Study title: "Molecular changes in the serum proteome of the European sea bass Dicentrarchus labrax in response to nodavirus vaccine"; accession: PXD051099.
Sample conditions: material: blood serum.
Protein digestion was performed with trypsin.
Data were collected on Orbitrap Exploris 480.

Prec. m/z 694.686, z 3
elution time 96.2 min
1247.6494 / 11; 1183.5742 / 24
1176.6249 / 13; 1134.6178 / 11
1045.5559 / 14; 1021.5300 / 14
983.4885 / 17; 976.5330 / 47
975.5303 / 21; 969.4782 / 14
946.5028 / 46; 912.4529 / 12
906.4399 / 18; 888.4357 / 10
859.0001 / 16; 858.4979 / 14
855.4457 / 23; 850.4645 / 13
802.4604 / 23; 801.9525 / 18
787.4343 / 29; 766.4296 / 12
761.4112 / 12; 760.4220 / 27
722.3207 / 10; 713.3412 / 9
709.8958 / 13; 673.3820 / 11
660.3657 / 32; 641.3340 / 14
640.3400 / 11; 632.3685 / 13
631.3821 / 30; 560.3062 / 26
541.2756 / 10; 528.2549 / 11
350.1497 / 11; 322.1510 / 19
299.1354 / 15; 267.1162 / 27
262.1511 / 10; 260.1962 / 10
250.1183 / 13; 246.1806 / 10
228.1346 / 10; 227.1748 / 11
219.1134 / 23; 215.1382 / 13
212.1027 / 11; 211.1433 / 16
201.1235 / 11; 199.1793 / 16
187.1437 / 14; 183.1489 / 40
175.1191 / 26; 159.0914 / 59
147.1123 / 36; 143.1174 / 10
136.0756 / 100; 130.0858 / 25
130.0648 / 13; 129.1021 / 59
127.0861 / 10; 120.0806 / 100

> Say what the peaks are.
y1-18 129.1021
y1-17 130.0858
immonium Y 136.0756
y1 147.1123
immonium W 159.0914
y4-17(2+) 215.1382
y2 246.1806
a2 267.1162
y6 631.3821
b7 722.3207
y7 760.4220
b9-18 888.4357
b9 906.4399
y8 946.5028
y9 1045.5559
y10 1176.6249
y11 1247.6494

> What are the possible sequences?
#1 YMSSGPVLAMVWEGQSIVK [99%]

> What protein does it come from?
Nucleoside diphosphate kinase B (LOC127374644, A0A8C4HBL2), residues 64 to 82.